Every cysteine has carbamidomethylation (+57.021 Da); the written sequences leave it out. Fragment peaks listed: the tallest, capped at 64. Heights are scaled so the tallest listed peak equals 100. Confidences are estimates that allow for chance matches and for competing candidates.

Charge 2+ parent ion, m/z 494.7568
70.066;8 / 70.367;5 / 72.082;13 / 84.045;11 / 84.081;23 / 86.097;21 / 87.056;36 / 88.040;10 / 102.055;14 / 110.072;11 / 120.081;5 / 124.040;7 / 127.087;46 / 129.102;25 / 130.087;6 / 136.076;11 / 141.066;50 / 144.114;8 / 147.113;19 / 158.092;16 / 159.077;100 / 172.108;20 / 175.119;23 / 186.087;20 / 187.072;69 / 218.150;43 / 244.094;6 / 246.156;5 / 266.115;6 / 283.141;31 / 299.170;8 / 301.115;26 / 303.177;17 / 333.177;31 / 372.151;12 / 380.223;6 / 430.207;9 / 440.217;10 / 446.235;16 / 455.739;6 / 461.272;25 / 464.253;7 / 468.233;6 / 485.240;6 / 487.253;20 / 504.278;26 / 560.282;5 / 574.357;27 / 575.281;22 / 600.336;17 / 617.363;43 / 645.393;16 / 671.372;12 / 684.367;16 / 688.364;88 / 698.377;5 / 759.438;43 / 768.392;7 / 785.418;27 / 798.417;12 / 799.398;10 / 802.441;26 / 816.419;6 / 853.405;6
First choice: GENALK[Carbamyl]DAK
Confidence: 90%
Formula: C40H69N13O16
Theoretical neutral mass: 987.4985 Da
Precursor error: +0.5 ppm
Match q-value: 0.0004
Protein: Keratin, type II cytoskeletal 1 (KRT1, P04264)
Organism: Homo sapiens
Residues whose order the peaks leave open: G1-E2
Labelled peaks: 84.045 imm(E-H2O), 84.081 imm(K-NH3), 86.097 imm(L/I), 87.056 imm(N), 88.040 imm(D), 102.055 imm(E), 129.102 y1-H2O, 130.087 y1-NH3, 147.113 y1, 159.077 a2, 187.072 b2, 218.150 y2, 299.170 internal NAL, 301.115 b3, 333.177 y3, 372.151 b4, 485.240 b5, 487.253 y4-NH3, 504.278 y4, 600.336 y5-NH3, 617.363 y5, 671.372 y6-NH3, 785.418 y7-NH3, 802.441 y7

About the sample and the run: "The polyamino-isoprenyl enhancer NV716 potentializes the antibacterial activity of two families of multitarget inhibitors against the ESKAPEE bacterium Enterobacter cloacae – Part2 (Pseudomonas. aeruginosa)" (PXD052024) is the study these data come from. Organism: Pseudomonas aeruginosa BWHPSA046. Recorded for this sample: strain: PAO1; material: total cell lysate; extract: streptavidin enrichment of desthiobiotin-clicked proteins. Proteins were proteolysed with trypsin. Spectra were acquired on Q Exactive Plus. Multiply charged fragments may be listed at their singly charged m/z, since the data were charge-deconvoluted.